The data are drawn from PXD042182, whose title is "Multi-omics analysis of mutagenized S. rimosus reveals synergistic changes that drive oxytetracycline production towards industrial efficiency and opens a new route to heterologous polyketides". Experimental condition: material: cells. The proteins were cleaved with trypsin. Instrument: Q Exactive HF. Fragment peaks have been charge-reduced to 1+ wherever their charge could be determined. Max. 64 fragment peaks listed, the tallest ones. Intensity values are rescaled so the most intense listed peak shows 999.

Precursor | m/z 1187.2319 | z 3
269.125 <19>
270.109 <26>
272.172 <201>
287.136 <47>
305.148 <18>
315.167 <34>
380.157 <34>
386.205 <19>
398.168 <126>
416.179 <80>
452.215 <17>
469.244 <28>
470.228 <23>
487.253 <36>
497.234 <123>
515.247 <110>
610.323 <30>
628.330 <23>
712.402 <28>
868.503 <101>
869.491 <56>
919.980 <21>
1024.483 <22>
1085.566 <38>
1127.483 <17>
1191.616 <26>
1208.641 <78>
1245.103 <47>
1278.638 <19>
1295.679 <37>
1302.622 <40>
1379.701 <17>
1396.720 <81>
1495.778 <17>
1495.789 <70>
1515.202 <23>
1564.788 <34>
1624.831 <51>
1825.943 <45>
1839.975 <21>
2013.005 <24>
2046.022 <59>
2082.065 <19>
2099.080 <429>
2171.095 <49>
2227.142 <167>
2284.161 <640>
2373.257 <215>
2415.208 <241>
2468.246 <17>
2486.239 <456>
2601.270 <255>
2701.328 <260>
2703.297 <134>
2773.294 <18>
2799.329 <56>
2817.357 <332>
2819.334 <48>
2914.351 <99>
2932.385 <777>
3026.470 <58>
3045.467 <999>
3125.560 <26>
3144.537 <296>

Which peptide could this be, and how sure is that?
- EASQVLDDTDAMGGAPYTLEVTSPGADRPLTEPR | near certain

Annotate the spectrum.
272.17 y2 +PR, 712.40 y6, 868.50 y7 +R, 1208.64 y11, 1295.68 y12 +S, 1396.72 y13 +T, 1495.79 y14 +V, 1624.83 y15 +E, 919.98 y17++ +TL, 2099.08 y19 +PY, 1085.57 y20++ +A, 2227.14 y21 +G, 2284.16 y22 +G, 2415.21 y23 +M, 2486.24 y24 +A, 2601.27 y25 +D, 2817.36 y27 +DT, 2932.39 y28 +D, 3045.47 y29 +L, 3144.54 y30 +V, 416.18 b4, 515.25 b5 +V, 628.33 b6 +L, 1191.62 y11-NH3, 1278.64 y12-NH3, 1379.70 y13-NH3, 2082.07 y19-NH3, 2468.25 y24-H2O, 2799.33 y27-H2O, 2914.35 y28-H2O, 270.11 b3-H2O, 398.17 b4-H2O, 497.23 b5-H2O, 610.32 b6-H2O, 1127.48 b11-H2O, 487.25 a5, 269.13 int ASQ-H2O, 287.14 int ASQ, 315.17 int SQV, 386.21 int ASQV

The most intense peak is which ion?
m/z 3045.467: y29, the last 29 residues (LDDTDAMGGAPYTLEVTSPGADRPLTEPR), charge 1+.